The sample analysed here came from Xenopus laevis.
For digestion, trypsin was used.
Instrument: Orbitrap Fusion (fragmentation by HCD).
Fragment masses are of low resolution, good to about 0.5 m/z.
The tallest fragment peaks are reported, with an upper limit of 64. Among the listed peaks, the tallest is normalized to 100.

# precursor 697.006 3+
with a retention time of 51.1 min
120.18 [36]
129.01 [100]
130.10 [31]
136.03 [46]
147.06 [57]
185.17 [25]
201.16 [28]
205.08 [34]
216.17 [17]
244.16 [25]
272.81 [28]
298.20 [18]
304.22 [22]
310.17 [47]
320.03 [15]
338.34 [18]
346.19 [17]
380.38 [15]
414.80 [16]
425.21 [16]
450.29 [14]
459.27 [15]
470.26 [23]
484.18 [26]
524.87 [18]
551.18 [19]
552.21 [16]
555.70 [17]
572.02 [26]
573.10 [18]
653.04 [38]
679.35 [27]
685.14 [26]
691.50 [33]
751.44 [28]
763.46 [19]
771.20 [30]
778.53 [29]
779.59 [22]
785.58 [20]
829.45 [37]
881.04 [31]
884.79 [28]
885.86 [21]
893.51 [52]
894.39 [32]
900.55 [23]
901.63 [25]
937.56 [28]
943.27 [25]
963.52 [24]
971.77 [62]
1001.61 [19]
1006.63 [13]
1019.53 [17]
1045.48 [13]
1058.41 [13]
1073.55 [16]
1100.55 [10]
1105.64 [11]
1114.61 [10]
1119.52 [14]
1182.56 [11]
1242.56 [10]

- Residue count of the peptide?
  Length: 18 residues.

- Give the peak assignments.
  imm. F	120.18
y(1)-H2O	129.01
imm. Y	136.03
y(1)	147.06
b(2)	205.08
b(3)	304.22
y(2)	310.17
y(3)	425.21
y(4)	572.02
b(12) 2+	653.04
y(6)	785.58
y(14) 2+	829.45
y(15) 2+	893.51
y(16) 2+ or y(8)	943.27
y(17) 2+ or b(17) 2+	971.77

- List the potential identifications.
  FGVQTDRVDQSAVNFDYK
Conf.: 99%

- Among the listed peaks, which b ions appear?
  b2, b3 and b12.

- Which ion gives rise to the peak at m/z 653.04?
  m/z 653.04 is assigned as b(12) 2+, that is, the first 12 residues (FGVQTDRVDQSA), charge 2+.

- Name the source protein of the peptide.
  Cortactin S homeolog (cttn.S, B7ZQN6), residues 123 to 140; it is shared, with other genes numbering 1.